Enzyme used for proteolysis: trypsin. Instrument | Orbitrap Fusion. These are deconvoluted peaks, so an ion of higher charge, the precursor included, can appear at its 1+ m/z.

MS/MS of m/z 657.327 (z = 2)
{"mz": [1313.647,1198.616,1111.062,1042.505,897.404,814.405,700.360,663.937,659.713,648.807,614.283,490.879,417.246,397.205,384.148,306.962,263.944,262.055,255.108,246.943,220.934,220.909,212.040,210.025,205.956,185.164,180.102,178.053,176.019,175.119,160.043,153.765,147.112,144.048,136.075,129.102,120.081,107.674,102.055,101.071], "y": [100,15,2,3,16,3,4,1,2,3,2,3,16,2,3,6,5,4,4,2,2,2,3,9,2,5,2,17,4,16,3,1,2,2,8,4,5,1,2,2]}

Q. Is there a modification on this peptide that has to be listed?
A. None to report.

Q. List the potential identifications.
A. DREVNPADIER
Estimated confidence: near certain

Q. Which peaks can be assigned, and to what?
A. imm E (102.055) | y1 (175.119) | b2-NH3 (255.108) | b3-NH3 (384.148) | internal PADI (397.205) | y3 (417.246) | b5 (614.283) | p-NH3^2 (648.807) | y6 (700.360) | y7 (814.405) | b8 (897.404) | y9 (1042.505) | y10 (1198.616) | p (1313.647)

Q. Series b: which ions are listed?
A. b5 and b8.

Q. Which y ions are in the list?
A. y1, y3, y6, y7, y9 and y10.

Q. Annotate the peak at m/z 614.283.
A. mz=614.283; ion=b5; description=the first 5 residues (DREVN), charge 1+